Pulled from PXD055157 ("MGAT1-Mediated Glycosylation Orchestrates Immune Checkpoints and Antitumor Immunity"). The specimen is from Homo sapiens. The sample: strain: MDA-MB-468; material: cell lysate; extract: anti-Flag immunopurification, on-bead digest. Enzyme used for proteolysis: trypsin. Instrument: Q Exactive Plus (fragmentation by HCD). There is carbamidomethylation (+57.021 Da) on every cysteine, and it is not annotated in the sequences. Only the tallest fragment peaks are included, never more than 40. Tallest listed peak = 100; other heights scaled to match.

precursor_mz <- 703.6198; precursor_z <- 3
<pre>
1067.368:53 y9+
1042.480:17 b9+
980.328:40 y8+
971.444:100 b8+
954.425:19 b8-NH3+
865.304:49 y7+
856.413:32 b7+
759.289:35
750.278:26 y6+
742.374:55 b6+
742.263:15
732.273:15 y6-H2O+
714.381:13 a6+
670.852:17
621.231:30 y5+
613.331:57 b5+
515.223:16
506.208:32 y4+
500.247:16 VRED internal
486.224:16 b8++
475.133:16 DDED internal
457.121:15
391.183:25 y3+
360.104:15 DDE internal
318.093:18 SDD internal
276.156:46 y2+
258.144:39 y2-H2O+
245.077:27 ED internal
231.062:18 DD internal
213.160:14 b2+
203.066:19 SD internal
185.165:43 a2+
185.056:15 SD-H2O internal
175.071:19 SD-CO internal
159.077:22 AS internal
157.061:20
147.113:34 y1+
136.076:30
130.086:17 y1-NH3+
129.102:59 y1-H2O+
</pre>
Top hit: LVREDENDASDDEDDDEK
Confidence: 0.99
Calculated mass: 2107.8302 Da; Precursor error: +3.5 ppm; Cleavages seen: 14 of 17; From protein: PAX3- and PAX7-binding protein 1 (PAXBP1, Q9Y5B6)